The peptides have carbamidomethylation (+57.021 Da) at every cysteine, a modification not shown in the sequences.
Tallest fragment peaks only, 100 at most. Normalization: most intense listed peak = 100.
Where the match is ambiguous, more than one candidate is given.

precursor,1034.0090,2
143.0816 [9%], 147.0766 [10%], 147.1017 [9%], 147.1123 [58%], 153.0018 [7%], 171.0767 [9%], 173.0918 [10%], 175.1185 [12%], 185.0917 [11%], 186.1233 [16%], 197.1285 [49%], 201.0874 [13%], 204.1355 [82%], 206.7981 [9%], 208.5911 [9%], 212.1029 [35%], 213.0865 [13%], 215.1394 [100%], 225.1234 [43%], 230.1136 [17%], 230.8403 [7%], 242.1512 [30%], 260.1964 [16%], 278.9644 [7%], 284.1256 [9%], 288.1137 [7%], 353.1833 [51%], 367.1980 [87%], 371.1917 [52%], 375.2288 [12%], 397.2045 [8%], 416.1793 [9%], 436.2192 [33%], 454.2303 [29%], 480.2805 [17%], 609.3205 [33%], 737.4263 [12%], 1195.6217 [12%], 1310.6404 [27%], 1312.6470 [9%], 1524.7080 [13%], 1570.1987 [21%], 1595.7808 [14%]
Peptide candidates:
- EIQTADVDDETLKEIYGK | 99%
Mods: none
Molecular formula: C89H143N21O35
Calculated mass: 2066.0055 Da
Explained intensity: 71%
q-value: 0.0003
Measured neutral mass: 2066.003 Da
Fragment assignments: 147.1123 y1; 204.1355 y2; 367.1980 y3; 480.2805 y4; 609.3205 y5; 737.4263 y6; 1195.6217 y10; 1310.6404 y11; 1595.7808 y14; 371.1917 b3; 186.1233 y2-H2O; 225.1234 b2-H2O; 353.1833 b3-H2O; 454.2303 b4-H2O; 215.1394 a2; 173.0918 int. TA; 212.1029 int. QT-H2O; 230.1136 int. QT; 242.1512 int. IQ; 416.1793 int. QTAD

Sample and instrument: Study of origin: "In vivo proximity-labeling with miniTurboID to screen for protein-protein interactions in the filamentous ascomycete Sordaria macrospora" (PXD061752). This one is from Sordaria macrospora. Experimental condition: material: mycelium, biotin affinity-enriched proteins; medium: Biomalt maize medium. Digested with trypsin. Instrument of acquisition: Q Exactive HF. Processing: isotope clusters collapsed and converted to charge 1; other peaks left as measured.